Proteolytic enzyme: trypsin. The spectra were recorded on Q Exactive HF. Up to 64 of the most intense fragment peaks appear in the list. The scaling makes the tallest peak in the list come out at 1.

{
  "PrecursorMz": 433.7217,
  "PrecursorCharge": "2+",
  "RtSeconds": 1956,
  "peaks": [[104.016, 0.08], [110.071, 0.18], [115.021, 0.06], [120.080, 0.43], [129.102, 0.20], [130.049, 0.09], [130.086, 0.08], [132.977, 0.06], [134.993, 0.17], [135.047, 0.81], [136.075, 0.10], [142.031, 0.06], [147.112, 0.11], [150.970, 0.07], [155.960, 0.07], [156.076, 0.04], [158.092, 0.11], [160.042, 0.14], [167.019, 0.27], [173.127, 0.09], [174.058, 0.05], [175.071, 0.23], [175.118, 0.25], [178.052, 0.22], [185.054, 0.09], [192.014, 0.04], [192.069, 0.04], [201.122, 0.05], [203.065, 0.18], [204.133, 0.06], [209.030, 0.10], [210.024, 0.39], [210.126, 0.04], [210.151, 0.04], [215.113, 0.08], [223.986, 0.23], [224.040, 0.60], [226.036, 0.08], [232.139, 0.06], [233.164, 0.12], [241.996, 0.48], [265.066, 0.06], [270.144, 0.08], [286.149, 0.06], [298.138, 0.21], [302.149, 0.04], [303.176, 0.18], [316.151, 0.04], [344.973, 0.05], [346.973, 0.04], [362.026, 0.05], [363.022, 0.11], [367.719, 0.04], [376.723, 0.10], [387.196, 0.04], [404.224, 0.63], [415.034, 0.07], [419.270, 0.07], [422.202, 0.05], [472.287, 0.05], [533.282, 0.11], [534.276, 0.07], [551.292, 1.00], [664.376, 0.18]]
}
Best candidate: DSLFTAGR 0.99
Mods: none
Cleavages seen: 6 of 7
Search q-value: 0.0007
Peak labels: y1 at 175.118 | y2 at 232.139 | y3 at 303.176 | y4 at 404.224 | y5 at 551.292 | y6 at 664.376 | b2 at 203.065 | b3 at 316.151 | y1-NH3 at 158.092 | y2-NH3 at 215.113 | y3-NH3 at 286.149 | y4-NH3 at 387.196 | y5-H2O at 533.282 | b2-H2O at 185.054 | b3-H2O at 298.138 | a2 at 175.071 | Imm-F at 120.080